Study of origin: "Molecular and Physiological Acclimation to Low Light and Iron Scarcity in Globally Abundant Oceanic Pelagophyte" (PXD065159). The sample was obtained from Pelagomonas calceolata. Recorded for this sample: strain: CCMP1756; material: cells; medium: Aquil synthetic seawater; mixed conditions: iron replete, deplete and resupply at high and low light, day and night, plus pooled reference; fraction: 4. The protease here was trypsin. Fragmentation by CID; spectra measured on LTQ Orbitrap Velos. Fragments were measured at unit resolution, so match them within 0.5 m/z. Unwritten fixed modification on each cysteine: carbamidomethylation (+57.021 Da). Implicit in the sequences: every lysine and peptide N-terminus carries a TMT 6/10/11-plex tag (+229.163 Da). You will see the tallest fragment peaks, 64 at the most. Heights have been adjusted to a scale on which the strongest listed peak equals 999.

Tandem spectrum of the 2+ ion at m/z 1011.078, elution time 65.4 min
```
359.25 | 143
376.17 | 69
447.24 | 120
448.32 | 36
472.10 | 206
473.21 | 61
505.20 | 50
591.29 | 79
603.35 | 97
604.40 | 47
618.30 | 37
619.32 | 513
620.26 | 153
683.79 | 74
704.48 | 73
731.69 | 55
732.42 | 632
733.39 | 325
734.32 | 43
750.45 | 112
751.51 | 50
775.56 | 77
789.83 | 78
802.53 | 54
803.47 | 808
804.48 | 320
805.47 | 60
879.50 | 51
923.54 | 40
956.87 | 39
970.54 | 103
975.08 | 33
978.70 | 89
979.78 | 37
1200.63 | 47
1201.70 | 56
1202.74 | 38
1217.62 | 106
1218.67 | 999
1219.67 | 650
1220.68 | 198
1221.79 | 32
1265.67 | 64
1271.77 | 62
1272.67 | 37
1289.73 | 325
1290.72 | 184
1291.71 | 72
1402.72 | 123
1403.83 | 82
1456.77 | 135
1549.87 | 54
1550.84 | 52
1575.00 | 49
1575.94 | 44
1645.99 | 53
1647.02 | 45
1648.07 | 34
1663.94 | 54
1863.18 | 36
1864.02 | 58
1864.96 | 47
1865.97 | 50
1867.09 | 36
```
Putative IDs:
* ELFLAPQNEFGVAK [0.99]
Calculated monoisotopic mass: 2020.1399 Da
Bond coverage: 9 of 13
Protein: Dynein regulatory complex subunit 7 (PECAL_2P31200, A0A8J2SE21)
Measured neutral mass: 2020.141 Da
Interpreted peaks: 1218.67 (y9) | 803.47 (b5) | 1219.67 (y9+i) | 732.42 (b4) | 619.32 (b3) | 733.39 (b4+i) | 1289.73 (y10) | 804.48 (b5+i) | 472.10 (b2) | 1290.72 (y10+i) | 620.26 (b3+i) | 359.25 (b1 or y1-NH3) | 1402.72 (y11) | 447.24 (y2) | 750.45 (y5) | 603.35 (y4) | 1403.83 (y11+i) | 591.29 (a3) | 704.48 (a4) | 376.17 (y1) | 473.21 (b2+i) | 1201.70 (y9-NH3) | 1549.87 (y12) | 1550.84 (y12+i) | 879.50 (y6) | 751.51 (y5+i) | 1200.63 (y9-H2O) | 604.40 (y4+i) | 1202.74 (y9-NH3+i) | 448.32 (y2+i)